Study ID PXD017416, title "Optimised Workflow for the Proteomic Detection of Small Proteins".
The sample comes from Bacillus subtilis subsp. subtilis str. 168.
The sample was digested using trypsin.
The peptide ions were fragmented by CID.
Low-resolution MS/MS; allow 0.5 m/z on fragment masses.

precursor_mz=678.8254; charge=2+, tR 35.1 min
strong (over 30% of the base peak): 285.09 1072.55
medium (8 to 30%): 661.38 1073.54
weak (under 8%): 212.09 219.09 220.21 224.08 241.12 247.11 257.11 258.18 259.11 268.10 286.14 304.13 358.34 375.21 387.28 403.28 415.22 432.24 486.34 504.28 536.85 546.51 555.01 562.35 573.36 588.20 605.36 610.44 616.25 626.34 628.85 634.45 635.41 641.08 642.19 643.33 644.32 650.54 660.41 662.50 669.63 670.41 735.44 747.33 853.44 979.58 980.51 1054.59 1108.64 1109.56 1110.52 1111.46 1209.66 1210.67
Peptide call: FHPEVNEEEVK (secure, 99%)
Molecular formula: C60H89N15O21
Intensity explained: 59%
Species: Bacillus subtilis
Labelled peaks: 257.11 (a2) | 268.10 (b2-NH3) | 285.09 (b2) | 375.21 (y3) | 536.85 (y9(2+)) | 605.36 (y10(2+)) | 1072.55 (y9) | 1073.54 (y9 M+1) | 1111.46 (b9)